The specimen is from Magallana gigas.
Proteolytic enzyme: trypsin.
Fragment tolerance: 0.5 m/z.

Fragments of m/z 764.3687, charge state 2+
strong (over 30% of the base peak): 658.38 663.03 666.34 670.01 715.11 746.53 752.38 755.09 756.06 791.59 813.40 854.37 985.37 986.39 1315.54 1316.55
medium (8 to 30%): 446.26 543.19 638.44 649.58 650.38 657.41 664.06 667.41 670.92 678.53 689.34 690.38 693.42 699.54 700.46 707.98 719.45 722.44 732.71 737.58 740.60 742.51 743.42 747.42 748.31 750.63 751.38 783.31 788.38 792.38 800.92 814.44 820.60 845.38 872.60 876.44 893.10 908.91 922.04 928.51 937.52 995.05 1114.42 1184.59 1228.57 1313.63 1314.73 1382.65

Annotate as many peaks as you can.
y4 (446.26); y6 (666.34); y7 (813.40); y8 (928.51); y9 (985.37); y10 (1114.42); y11 (1228.57); y12 (1315.54); y12(2+) (658.38); b5 (543.19); b8-NH3 (845.38); y13(2+) or b7 (715.11); prec-H2O(2+) (755.09); y6 M+1 (667.41); y7 M+1 (814.44); y9 M+1 (986.39); y12 M+1 (1316.55)

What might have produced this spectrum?
1) VISNEGDFGYDALK (99%)